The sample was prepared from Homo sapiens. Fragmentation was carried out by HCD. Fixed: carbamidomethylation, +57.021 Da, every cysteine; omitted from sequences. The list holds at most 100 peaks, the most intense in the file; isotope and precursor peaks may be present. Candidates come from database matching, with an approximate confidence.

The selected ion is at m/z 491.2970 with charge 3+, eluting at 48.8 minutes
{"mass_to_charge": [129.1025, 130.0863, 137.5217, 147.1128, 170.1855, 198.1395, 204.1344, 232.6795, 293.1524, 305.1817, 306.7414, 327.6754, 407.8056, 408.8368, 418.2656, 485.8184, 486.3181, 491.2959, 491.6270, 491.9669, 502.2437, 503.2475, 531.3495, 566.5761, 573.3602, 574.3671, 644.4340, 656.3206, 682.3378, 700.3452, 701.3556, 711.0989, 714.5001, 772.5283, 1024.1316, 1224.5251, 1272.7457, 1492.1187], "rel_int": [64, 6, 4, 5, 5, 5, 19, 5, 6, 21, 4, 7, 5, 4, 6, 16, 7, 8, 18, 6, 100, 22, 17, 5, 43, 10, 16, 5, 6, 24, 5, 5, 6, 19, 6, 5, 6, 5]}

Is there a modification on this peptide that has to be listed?
No modification to report.

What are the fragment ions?
147.1128 = y1, 204.1344 = y2, 305.1817 = y3, 418.2656 = y4, 531.3495 = y5, 644.4340 = y6, 772.5283 = y7, 485.8184 = y9^2, 502.2437 = b4, 700.3452 = b6, 129.1025 = y1-18, 130.0863 = y1-17, 682.3378 = b6-18, 491.2959 = parent^3, 486.3181 = y9^2 13C, 503.2475 = b4 13C

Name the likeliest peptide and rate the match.
  RVMDPTKILITGK, probability 0.99

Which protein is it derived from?
PAN2-PAN3 deadenylation complex subunit PAN3 (PAN3, Q58A45), residues 639 to 651.